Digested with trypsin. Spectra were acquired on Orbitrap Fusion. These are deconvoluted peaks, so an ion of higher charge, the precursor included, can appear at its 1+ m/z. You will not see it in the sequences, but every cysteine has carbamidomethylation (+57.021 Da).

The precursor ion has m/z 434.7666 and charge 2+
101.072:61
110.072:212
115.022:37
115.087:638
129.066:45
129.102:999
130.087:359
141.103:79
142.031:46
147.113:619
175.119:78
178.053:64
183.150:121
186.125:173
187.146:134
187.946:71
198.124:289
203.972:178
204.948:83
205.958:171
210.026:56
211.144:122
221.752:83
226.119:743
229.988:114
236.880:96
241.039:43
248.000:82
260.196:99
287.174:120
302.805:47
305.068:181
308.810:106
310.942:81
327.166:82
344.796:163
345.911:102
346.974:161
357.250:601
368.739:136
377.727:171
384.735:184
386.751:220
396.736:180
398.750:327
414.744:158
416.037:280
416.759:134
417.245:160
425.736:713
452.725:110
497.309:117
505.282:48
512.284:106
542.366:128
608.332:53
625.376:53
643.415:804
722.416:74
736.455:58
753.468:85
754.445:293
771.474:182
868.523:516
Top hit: PQTGKPIK
Estimated confidence: high, 99%
Formula: C39H69N11O11 | Calculated monoisotopic mass: 867.5178 Da | Mass error: +1.0 ppm | Matched intensity: 49% | Bond coverage: 6 of 7 | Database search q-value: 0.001 | Neutral mass: 867.519 Da | Termini: one end was not made by the enzyme | Residues whose order the peaks leave open: G4-K5
Marked peaks:
- 101.072: Q immonium
- 129.102: y(1)-18
- 130.087: y(1)-17
- 147.113: y(1)
- 198.124: a(2)
- 226.119: b(2)
- 260.196: y(2)
- 287.174: internal TGK
- 327.166: b(3)
- 357.250: y(3)
- 377.727: y(7)-17(2+)
- 512.284: b(5)
- 542.366: y(5)
- 643.415: y(6)
- 722.416: b(7)
- 753.468: y(7)-18
- 754.445: y(7)-17
- 771.474: y(7)
- 868.523: prec